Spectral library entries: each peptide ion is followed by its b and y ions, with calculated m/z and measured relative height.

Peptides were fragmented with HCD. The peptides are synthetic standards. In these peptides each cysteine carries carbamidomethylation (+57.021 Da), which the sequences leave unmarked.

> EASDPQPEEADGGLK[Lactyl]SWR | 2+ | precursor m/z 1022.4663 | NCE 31
175.12, 70 = y(1)
201.09, 63 = b(2)
288.12, 17 = b(3)
361.20, 53 = y(2)
403.15, 140 = b(4)
448.23, 182 = y(3)
500.20, 54 = b(5)
628.26, 247 = b(6)
648.35, 76 = y(4)
708.84, 370 = y(12)^2+
725.31, 8 = b(7)
761.43, 17 = y(5)
772.87, 5 = y(13)^2+
818.45, 25 = y(6)
821.40, 433 = y(14)^2+
842.37, 1 = b(16)^2+
854.35, 27 = b(8)
875.47, 227 = y(7)
878.91, 27 = y(15)^2+
983.40, 18 = b(9)
990.50, 159 = y(8)
1054.43, 18 = b(10)
1061.54, 199 = y(9)
1169.46, 4 = b(11)
1190.58, 137 = y(10)
1226.48, 2 = b(12)
1319.62, 35 = y(11)
1396.59, 4 = b(14)
1416.68, 1000 = y(12)
1544.73, 30 = y(13)
1596.70, 3 = b(15)
1641.79, 81 = y(14)
1683.73, 3 = b(16)
1756.81, 1 = y(15)
1869.81, 4 = b(17)

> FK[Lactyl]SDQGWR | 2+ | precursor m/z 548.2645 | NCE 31
175.12, 192 = y(1)
348.19, 204 = b(2)
361.20, 21 = y(2)
418.22, 93 = y(3)
435.22, 39 = b(3)
474.73, 117 = y(7)^2+
546.28, 282 = y(4)
550.25, 23 = b(4)
661.31, 132 = y(5)
678.31, 15 = b(5)
748.34, 1000 = y(6)
921.41, 13 = b(7)
948.45, 156 = y(7)

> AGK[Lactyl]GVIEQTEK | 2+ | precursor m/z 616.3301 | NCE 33
129.07, 40 = b(2)
147.11, 290 = y(1)
329.18, 502 = b(3)
386.20, 14 = b(4)
485.27, 47 = b(5)
505.26, 391 = y(4)
543.28, 29 = b(10)^2+
598.36, 36 = b(6)
634.30, 793 = y(5)
747.39, 1000 = y(6)
903.48, 21 = y(8)
1103.59, 13 = y(9)

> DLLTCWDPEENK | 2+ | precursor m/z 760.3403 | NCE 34
147.11, 361 = y(1)
229.12, 705 = b(2)
261.16, 184 = y(2)
342.20, 187 = b(3)
390.20, 91 = y(3)
443.25, 71 = b(4)
616.29, 1000 = y(5)
731.32, 220 = y(6)
917.40, 116 = y(7)
1077.43, 172 = y(8)
1178.48, 226 = y(9)

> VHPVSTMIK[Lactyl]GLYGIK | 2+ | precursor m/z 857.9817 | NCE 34
147.11, 56 = y(1)
237.13, 1000 = b(2)
260.20, 20 = y(2)
317.22, 59 = y(3)
334.19, 28 = b(3)
433.26, 19 = b(4)
480.28, 100 = y(4)
482.30, 4 = y(8)^2+
520.29, 3 = b(5)
593.37, 35 = y(5)
621.34, 3 = b(6)
650.39, 187 = y(6)
739.92, 18 = y(13)^2+
752.38, 12 = b(7)
808.45, 21 = y(14)^2+
850.50, 146 = y(7)
865.46, 16 = b(8)
963.59, 86 = y(8)
1065.58, 9 = b(9)
1094.63, 67 = y(9)
1122.60, 15 = b(10)
1195.68, 69 = y(10)
1235.68, 12 = b(11)
1282.71, 209 = y(11)
1381.78, 59 = y(12)
1398.74, 3 = b(12)
1455.77, 6 = b(13)
1478.83, 521 = y(13)

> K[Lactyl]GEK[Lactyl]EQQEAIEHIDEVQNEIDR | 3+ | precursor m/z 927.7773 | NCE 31
175.12, 607 = y(1)
202.12, 12 = y(3)^2+
258.14, 608 = b(2)
290.15, 62 = y(2)
358.68, 7 = b(5)^2+
387.19, 1000 = b(3)
403.23, 154 = y(3)
437.22, 26 = y(7)^2+
486.74, 69 = b(7)^2+
532.27, 121 = y(4)
551.26, 104 = b(8)^2+
586.78, 27 = b(9)^2+
587.30, 397 = b(4)
646.32, 187 = y(5)
684.33, 336 = y(11)^2+
716.35, 242 = b(5)
748.85, 128 = y(12)^2+
774.37, 316 = y(6)
776.37, 157 = b(12)^2+
805.39, 122 = y(13)^2+
832.91, 24 = b(13)^2+
840.91, 155 = y(14)^2+
844.40, 104 = b(6)
873.44, 253 = y(7)
890.42, 95 = b(14)^2+
905.43, 176 = y(15)^2+
954.94, 47 = b(15)^2+
969.46, 89 = y(16)^2+
972.46, 60 = b(7)
1002.49, 292 = y(8)
1004.48, 87 = b(16)^2+
1033.49, 198 = y(17)^2+
1068.51, 15 = b(17)^2+
1098.01, 504 = y(18)^2+
1101.51, 67 = b(8)
1117.51, 697 = y(9)
1125.53, 22 = b(18)^2+
1172.54, 44 = b(9)
1190.05, 60 = b(19)^2+
1198.07, 236 = y(19)^2+
1230.60, 355 = y(10)
1246.59, 15 = b(20)^2+
1262.59, 199 = y(20)^2+
1285.63, 75 = b(10)
1291.10, 249 = y(21)^2+
1367.66, 187 = y(11)
1414.67, 53 = b(11)
1496.70, 212 = y(12)
1551.73, 14 = b(12)
1609.78, 44 = y(13)
1664.81, 5 = b(13)
1680.82, 27 = y(14)
1809.86, 30 = y(15)
1937.92, 4 = y(16)

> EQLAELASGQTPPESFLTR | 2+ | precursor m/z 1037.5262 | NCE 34
175.12, 1000 = y(1)
258.11, 346 = b(2)
371.19, 220 = b(3)
389.25, 101 = y(3)
571.27, 104 = b(5)
623.35, 196 = y(5)
946.50, 660 = y(8)
1047.55, 172 = y(9)
1232.63, 161 = y(11)
1319.66, 236 = y(12)
1390.70, 184 = y(13)
1503.78, 107 = y(14)

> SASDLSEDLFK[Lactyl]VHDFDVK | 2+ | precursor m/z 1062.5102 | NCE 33
147.11, 359 = y(1)
159.08, 510 = b(2)
246.11, 139 = b(3)
246.18, 532 = y(2)
361.14, 548 = b(4)
361.21, 124 = y(3)
474.22, 227 = b(5)
508.28, 304 = y(4)
623.30, 354 = y(5)
660.35, 67 = y(10)^2+
760.36, 1000 = y(6)
805.32, 119 = b(8)
859.43, 429 = y(7)
1059.55, 402 = y(8)
1206.62, 574 = y(9)
1319.70, 250 = y(10)
1434.73, 296 = y(11)
1563.77, 226 = y(12)
1650.80, 468 = y(13)
1878.84, 90 = b(16)

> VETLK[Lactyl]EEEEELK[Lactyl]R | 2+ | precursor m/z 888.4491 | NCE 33
175.12, 996 = y(1)
229.12, 995 = b(2)
330.17, 1000 = b(3)
375.24, 121 = y(2)
443.25, 113 = b(4)
488.32, 476 = y(3)
617.36, 306 = y(4)
746.40, 319 = y(5)
875.45, 400 = y(6)
1004.49, 329 = y(7)
1133.53, 696 = y(8)
1333.65, 287 = y(9)

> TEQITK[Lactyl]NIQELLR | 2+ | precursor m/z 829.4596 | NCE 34
175.12, 276 = y(1)
231.10, 263 = b(2)
288.20, 108 = y(2)
359.16, 442 = b(3)
386.24, 24 = y(6)^2+
401.29, 134 = y(3)
472.24, 55 = b(4)
530.33, 142 = y(4)
573.29, 18 = b(5)
593.84, 16 = y(9)^2+
658.39, 231 = y(5)
771.47, 155 = y(6)
773.40, 48 = b(6)
885.52, 478 = y(7)
1085.63, 406 = y(8)
1186.68, 1000 = y(9)
1299.76, 364 = y(10)
1427.82, 105 = y(11)

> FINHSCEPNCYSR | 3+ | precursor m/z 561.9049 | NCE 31
175.12, 1000 = y(1)
213.11, 59 = y(3)^2+
256.63, 18 = b(4)^2+
261.16, 124 = b(2)
262.15, 367 = y(2)
293.13, 92 = y(4)^2+
350.15, 8 = y(5)^2+
375.20, 17 = b(3)
380.17, 44 = b(6)^2+
398.67, 350 = y(6)^2+
425.21, 264 = y(3)
463.20, 38 = y(7)^2+
493.21, 53 = b(8)^2+
512.26, 95 = b(4)
585.24, 368 = y(4)
599.29, 155 = b(5)
630.25, 36 = b(10)^2+
655.26, 79 = y(10)^2+
699.29, 304 = y(5)
712.28, 66 = y(11)^2+
755.30, 19 = b(12)^2+
759.32, 76 = b(6)
796.34, 538 = y(6)
888.37, 277 = b(7)
925.38, 20 = y(7)
1085.41, 11 = y(8)
1099.46, 20 = b(9)
1172.45, 6 = y(9)
1309.50, 7 = y(10)

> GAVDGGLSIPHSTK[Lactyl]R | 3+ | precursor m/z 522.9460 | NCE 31
129.07, 211 = b(2)
175.12, 154 = y(1)
228.13, 172 = b(3)
343.16, 112 = b(4)
350.69, 70 = y(5)^2+
375.24, 17 = y(2)
399.22, 334 = y(6)^2+
455.76, 25 = y(7)^2+
457.20, 5 = b(6)
476.28, 45 = y(3)
499.27, 110 = y(8)^2+
502.76, 7 = b(11)^2+
546.28, 8 = b(12)^2+
555.82, 36 = y(9)^2+
563.31, 106 = y(4)
570.29, 3 = b(7)
584.33, 57 = y(10)^2+
612.84, 183 = y(11)^2+
670.35, 326 = y(12)^2+
700.37, 59 = y(5)
719.89, 37 = y(13)^2+
755.40, 2 = y(14)^2+
797.43, 1000 = y(6)
910.51, 38 = y(7)
997.54, 121 = y(8)
1110.63, 3 = y(9)
1167.65, 6 = y(10)
1224.67, 1 = y(11)

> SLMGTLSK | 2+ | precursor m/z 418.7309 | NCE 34
147.11, 451 = y(1)
201.12, 709 = b(2)
234.14, 874 = y(2)
347.23, 363 = y(3)
389.19, 91 = b(4)
448.28, 135 = y(4)
490.23, 37 = b(5)
505.30, 667 = y(5)
636.34, 1000 = y(6)